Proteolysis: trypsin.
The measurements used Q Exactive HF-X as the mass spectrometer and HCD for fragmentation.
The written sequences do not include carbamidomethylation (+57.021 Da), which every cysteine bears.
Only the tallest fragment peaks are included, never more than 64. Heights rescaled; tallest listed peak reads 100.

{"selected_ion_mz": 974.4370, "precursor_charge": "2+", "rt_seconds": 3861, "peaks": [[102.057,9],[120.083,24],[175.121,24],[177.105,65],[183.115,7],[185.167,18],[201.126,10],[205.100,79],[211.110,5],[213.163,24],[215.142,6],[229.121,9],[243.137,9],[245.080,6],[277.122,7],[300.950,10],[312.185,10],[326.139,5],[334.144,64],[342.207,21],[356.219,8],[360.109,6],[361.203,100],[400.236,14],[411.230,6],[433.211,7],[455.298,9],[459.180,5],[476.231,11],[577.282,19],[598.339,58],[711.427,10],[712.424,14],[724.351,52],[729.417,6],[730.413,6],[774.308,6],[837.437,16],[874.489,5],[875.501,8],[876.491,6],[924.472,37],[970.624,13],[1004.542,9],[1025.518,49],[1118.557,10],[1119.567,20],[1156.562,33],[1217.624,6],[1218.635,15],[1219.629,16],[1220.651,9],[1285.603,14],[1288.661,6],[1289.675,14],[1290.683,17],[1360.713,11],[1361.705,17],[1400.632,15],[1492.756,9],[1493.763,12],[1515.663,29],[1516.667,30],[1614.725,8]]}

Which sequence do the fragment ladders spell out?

Precursor (2+) at m/z 974.4370: neutral mass 1946.859 Da.

y series read C-terminus first; origin at water plus a proton (19.018):
y1 175.121: +156.103 = R
y2 361.203: +186.082 = W
y3 476.231: +115.028 = D
y4 577.282: +101.051 = T
y5 724.351: +147.069 = F
y6 837.437: +113.086 = L/I
y7 924.472: +87.035 = S
y8 1025.518: +101.046 = T
y9 1156.562: +131.044 = M
y10 1285.603: +129.041 = E
y11 1400.632: +115.029 = D
y12 1515.663: +115.031 = D
y13 1614.725: +99.062 = V
Interval from the last y ion to the full peptide (MH+): 333.14 = a gap that fits F + W (order open)

The b ladder begins at 1.007 (a proton) and is read from the N-terminus:
b2 205.100: +204.093 = a gap that fits F + G (order open)
b3 334.144: +129.044 = E
b4 433.211: +99.067 = V

These steps get as far as (204.093 Da)EVDDEMTSLFTDWR, leaving the gaps open. Leu and Ile weigh the same, so both are written L.

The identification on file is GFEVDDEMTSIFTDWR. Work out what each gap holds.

Gap 204.093 -> GF (204.090)
Peptide mass: 1946.836 Da (calculated).

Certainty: firm, 99%
Peak identities: 175.12 [y1+ +R] | 361.20 [y2+ +W] | 476.23 [y3+ +D] | 577.28 [y4+ +T] | 724.35 [y5+ +F] | 837.44 [y6+ +I] | 924.47 [y7+ +S] | 1025.52 [y8+ +T] | 1156.56 [y9+ +M] | 1285.60 [y10+ +E] | 1400.63 [y11+ +D] | 1515.66 [y12+ +D] | 1614.73 [y13+ +V] | 205.10 [b2+ +GF] | 334.14 [b3+ +E] | 433.21 [b4+ +V] | 774.31 [b7-H2O+] | 177.11 [a2+] | 183.12 [int(SI-H2O)] | 201.13 [int(SI)] | 211.11 [int(EV-H2O)] | 229.12 [int(EV)] | 245.08 [int(DE)] | 277.12 [int(FE)] | 360.11 [int(DDE)] | 459.18 [int(EVDD)] | 102.06 [immonium E] | 120.08 [immonium F] | 1516.67 [y12+ M+1]